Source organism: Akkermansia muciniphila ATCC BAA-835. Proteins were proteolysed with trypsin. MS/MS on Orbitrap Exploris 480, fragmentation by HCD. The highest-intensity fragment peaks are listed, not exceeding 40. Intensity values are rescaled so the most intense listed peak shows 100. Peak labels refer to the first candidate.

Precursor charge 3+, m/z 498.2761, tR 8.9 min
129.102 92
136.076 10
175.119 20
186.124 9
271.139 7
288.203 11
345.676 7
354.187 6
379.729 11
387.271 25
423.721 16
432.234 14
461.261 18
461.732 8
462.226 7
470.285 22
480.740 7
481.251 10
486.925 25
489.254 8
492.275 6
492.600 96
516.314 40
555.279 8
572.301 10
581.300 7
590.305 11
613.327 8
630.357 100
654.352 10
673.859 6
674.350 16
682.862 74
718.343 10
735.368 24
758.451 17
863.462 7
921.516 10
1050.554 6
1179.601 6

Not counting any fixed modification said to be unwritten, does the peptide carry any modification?
Negative.

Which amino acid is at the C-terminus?
R, arginine.

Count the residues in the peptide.
12 residues long.

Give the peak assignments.
- imm(Y), 136.08
- y1, 175.12
- b2, 186.12
- y2, 288.20
- y6^2, 379.73
- y3, 387.27
- b7-NH3^2, 423.72
- b7^2, 432.23
- y7^2, 461.26
- b8-NH3^2, 480.74
- b8^2, 489.25
- parent-H2O^3, 492.28
- parent-NH3^3, 492.60
- y4, 516.31
- b5-NH3, 555.28
- b5, 572.30
- y9-H2O^2, 581.30
- y9^2, 590.31
- y5-NH3, 613.33
- y5, 630.36
- y10^2, 654.35
- y11-H2O^2, 673.86
- y11-NH3^2, 674.35
- y11^2, 682.86
- b6-NH3, 718.34
- b6, 735.37
- y6, 758.45
- b7, 863.46
- y7, 921.52
- y8, 1050.55
- y9, 1179.60

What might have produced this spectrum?
KGKEEYKNEVLR (confidence 99%)

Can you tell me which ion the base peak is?
The peak at m/z 630.357 belongs to y5, i.e. the last 5 residues (NEVLR), charge 1+.